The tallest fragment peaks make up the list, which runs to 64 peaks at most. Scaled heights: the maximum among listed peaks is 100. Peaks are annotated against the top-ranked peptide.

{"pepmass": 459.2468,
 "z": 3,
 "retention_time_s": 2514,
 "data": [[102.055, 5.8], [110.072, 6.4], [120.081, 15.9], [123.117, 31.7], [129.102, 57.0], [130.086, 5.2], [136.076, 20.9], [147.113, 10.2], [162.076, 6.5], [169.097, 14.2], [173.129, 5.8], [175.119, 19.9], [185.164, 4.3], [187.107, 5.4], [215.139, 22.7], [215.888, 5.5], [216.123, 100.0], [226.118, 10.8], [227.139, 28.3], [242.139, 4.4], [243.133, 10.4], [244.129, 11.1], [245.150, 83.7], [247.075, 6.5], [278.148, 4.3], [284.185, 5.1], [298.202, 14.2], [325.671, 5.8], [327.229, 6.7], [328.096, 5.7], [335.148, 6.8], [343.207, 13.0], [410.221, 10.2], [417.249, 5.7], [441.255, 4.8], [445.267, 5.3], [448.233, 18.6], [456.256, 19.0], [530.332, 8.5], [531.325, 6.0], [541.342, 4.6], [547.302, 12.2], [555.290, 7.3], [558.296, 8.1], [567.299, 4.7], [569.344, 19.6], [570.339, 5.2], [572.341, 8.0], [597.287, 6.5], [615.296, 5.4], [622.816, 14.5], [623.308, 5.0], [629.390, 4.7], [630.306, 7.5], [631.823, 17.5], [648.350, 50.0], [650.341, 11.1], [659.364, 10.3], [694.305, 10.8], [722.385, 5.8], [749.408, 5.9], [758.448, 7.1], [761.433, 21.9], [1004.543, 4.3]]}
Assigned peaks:
648.350: y5
215.139: a2
761.433: y6
175.119: y1
448.233: y3
631.823: y10²⁺
622.816: y10-H2O²⁺
547.302: y4
243.133: b2
558.296: y9-H2O²⁺
335.148: y2
597.287: b5-H2O
102.055: E immonium
615.296: b5
445.267: y7²⁺
623.308: y10-NH3²⁺
567.299: y9²⁺
Interpretation: IEEDKITVIC(cam)R 99%
Modified residues: carbamidomethylation on C10
Formula: C58H102N16O20S
Monoisotopic mass: 1374.7177 Da
Source protein: Uncharacterized protein (Esi_0062_0090, D8LR53)

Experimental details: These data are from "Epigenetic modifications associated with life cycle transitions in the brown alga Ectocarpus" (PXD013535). The sample was prepared from Ectocarpus siliculosus. Experimental condition: strain: Ec32; material: histones from isolated nuclei; extract: acid-extracted histones, SDS-PAGE gel band, protease digest. enzyme=trypsin. Setup: Q Exactive HF-X, HCD.